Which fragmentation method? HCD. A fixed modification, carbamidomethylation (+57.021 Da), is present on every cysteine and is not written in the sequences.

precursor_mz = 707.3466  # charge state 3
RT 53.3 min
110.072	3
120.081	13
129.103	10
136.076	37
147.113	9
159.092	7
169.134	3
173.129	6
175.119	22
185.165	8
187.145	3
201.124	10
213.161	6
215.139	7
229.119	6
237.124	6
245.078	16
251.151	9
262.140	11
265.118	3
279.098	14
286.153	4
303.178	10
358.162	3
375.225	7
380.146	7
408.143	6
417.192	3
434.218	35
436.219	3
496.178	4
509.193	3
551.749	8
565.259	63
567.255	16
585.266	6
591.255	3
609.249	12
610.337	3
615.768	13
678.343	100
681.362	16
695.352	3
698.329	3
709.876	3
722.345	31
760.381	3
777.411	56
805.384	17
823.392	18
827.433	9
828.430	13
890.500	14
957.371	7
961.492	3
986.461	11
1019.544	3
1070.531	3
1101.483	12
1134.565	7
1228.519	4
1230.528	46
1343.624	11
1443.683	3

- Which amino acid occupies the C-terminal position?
  R, arginine.

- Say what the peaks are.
  175.12	y1
303.18	y2
434.22	y3
565.26	y4
678.34	y5
777.41	y6
890.50	y7
1019.54	y8
1134.57	y9
251.15	b2
722.35	b6
823.39	b7
986.46	b8
1101.48	b9
1230.53	b10
615.77	b10²⁺
1343.62	b11
286.15	y2-NH3
417.19	y3-NH3
760.38	y6-NH3
591.26	b5-H2O
805.38	b7-H2O
185.17	int(LV-CO)
187.15	int(IT-CO)
201.12	int(DI-CO)
213.16	int(LV)
215.14	int(IT)
229.12	int(DI)
237.12	int(TY-CO)
245.08	int(ED)
265.12	int(TY)
279.10	int(YD)
358.16	int(EDI)
380.15	int(TYD)
408.14	int(YDE)
496.18	int(HNED)
110.07	imm(H)
136.08	imm(Y)

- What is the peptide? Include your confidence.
  IHNEDITYDELVLMMQR
Conf.: 99%